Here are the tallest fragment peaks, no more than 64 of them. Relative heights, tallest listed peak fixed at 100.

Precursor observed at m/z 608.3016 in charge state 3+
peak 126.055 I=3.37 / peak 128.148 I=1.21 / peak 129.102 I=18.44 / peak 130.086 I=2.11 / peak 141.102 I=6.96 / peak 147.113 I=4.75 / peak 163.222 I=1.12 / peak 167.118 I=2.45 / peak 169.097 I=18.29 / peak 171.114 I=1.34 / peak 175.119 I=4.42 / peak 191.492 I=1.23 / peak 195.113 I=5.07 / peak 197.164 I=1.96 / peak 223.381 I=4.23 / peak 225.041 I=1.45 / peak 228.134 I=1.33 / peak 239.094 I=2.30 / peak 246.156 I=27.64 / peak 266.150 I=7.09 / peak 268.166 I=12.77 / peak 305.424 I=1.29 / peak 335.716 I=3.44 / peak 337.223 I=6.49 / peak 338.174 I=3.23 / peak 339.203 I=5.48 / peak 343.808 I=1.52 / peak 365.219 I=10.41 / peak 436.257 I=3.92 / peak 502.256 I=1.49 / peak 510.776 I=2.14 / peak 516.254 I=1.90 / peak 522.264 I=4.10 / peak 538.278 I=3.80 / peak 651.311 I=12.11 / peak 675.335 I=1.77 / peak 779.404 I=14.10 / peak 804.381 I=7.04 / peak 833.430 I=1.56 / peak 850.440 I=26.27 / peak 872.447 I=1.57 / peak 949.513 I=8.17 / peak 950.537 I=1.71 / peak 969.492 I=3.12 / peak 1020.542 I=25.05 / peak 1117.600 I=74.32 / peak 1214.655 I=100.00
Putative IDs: {"RFSFHELNLADC(+57.02)VSK": "90%"}
Modified residues: carbamidomethylation on C12; Theoretical neutral mass: 1821.8832 Da; Precursor error: -0.1 ppm; Bond coverage: 5 of 14; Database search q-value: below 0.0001; Neutral mass: 1821.883 Da; Order taken from the database: R1-F4, L7-N8, L9-S14
Annotation: y1-H2O 129.10 | y1-NH3 130.09 | y1 147.11 | b5(2+) 338.17 | b8(2+) 516.25 | b4 538.28 | b5 675.34 | b6 804.38

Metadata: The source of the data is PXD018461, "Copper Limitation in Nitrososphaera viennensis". The sample material stems from Nitrososphaera viennensis EN76. The sample: strain: EN76; material: cells; treatment: copper limitation (TETA chelator); time: 13 days; extract: TRIzol protein extract. Digestion protease: trypsin. Instrument: Q Exactive Plus. Fragments with a clear isotope pattern were recalculated as singly charged ions.